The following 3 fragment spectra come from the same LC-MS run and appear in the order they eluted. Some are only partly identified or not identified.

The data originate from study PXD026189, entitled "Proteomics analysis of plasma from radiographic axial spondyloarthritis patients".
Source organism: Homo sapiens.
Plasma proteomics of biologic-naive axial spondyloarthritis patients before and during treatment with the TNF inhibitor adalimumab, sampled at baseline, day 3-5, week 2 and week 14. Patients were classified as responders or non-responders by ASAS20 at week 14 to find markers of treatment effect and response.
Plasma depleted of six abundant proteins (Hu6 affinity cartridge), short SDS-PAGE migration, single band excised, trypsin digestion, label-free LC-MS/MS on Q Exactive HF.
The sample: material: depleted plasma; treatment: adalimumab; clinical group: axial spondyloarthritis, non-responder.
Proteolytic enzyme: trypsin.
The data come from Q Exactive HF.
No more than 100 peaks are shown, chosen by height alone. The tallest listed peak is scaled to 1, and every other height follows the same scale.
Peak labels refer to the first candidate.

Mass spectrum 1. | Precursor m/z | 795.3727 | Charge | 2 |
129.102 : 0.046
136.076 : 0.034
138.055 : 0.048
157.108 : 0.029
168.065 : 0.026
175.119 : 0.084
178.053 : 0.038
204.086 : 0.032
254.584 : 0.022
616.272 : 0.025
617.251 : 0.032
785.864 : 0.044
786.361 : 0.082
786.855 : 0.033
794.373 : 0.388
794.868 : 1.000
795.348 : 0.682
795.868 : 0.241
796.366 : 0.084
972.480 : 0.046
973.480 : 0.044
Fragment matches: no assignments
ID: unknown

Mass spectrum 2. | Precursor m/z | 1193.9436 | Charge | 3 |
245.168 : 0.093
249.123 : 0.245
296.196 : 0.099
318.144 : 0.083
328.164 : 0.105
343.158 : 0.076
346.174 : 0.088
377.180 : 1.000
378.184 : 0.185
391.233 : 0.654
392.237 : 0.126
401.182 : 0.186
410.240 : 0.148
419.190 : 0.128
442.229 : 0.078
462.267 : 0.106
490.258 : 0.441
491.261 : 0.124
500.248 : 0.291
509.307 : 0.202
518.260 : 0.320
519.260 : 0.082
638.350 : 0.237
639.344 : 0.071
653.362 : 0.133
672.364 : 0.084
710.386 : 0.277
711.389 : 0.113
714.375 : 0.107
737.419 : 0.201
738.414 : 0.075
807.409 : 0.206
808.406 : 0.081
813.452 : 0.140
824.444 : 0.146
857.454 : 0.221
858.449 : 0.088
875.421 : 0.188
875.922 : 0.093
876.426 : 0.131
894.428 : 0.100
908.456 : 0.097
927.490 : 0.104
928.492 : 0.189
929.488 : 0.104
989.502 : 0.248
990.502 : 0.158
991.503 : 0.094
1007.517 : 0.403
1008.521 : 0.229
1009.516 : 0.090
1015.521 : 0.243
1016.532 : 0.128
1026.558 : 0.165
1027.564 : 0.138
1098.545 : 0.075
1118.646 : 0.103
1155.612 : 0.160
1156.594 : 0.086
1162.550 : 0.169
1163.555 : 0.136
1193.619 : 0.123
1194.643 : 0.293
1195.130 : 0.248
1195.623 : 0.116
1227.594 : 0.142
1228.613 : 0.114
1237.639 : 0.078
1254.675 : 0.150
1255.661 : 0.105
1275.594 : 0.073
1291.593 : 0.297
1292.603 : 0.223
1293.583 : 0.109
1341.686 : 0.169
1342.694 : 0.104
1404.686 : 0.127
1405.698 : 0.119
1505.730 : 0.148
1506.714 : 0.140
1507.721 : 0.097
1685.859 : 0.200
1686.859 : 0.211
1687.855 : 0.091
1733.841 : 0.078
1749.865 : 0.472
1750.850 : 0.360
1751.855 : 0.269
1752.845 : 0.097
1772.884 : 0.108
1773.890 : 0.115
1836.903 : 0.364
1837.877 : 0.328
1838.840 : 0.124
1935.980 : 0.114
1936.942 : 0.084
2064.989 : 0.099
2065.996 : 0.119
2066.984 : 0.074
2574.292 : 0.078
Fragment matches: 391.233 [y3 +FPK], 653.362 [y5 +YV], 710.386 [y6 +G], 857.454 [y7 +F], 928.492 [y8 +A], 1015.521 [y9 +S], 1162.550 [y10 +M[Oxidation]], 1291.593 [y11 +E], 1404.686 [y12 +I], 1505.730 [y13 +T], 1749.865 [y15 +PF], 875.421 [y15²⁺], 1836.903 [y16 +S], 1935.980 [y17 +V], 2064.989 [y18 +E], 249.123 [b2 +TF], 377.180 [b3 +Q], 490.258 [b4 +I], 807.409 [b7 +PGY], 908.456 [b8 +T], 1007.517 [b9 +V], 1227.594 [y11-CH4SO], 1685.859 [y15-CH4SO], 1772.884 [y16-CH4SO], 989.502 [b9-H2O], 462.267 [a4], 296.196 [internal-VPV], 318.144 [internal-PGY], 328.164 [internal-PFT-H2O], 343.158 [internal-NVE], 346.174 [internal-PFT], 410.240 [internal-PVVN], 419.190 [internal-PGYT], 442.229 [internal-VNVE], 509.307 [internal-PVVNV], 518.260 [internal-PGYTV], 638.350 [internal-PVVNVE], 378.184 [b3 iso1], 392.237 [y3 iso1], 491.261 [b4 iso1], 519.260 [internal-PGYTV iso1], 711.389 [y6 iso1], 808.406 [b7 iso1], 875.922 [y15²⁺ iso1], 876.426 [y15²⁺ iso2], 929.488 [y8 iso1], 990.502 [b9-H2O iso1], 991.503 [b9-H2O iso2], 1008.521 [b9 iso1], 1009.516 [b9 iso2], 1016.532 [y9 iso1], 1163.555 [y10 iso1], 1292.603 [y11 iso1], 1405.698 [y12 iso1], 1686.859 [y15-CH4SO iso1], 1687.855 [y15-CH4SO iso2], 1773.890 [y16-CH4SO iso1], 2065.996 [y18 iso1], 2066.984 [y18 iso2]
ID: TFQIPGYTVPVVNVEVSPFTIEM[Oxidation]SAFGYVFPK
Chance of being right: 99%
Modified residues: oxidation on M23
Cleavages seen: 20 of 31
Organism: Homo sapiens

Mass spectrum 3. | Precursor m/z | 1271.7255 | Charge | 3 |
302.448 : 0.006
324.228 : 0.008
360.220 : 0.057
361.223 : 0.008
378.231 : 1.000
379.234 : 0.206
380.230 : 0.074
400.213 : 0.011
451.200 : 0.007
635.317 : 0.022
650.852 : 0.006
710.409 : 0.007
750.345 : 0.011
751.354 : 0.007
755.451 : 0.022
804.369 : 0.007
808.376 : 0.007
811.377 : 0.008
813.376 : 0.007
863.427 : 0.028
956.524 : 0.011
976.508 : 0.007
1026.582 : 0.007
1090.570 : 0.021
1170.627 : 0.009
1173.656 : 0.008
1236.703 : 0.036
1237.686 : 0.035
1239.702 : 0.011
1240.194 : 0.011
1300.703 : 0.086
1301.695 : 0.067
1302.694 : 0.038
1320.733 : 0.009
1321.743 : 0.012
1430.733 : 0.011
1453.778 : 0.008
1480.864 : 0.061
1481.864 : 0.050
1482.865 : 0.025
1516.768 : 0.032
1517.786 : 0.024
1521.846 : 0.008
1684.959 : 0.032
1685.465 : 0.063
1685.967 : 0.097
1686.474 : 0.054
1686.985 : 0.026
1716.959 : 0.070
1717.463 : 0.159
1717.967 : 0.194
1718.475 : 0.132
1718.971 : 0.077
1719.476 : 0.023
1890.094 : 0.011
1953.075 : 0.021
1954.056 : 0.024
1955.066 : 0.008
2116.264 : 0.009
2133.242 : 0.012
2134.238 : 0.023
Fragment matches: no assignments
ID: no peptide assigned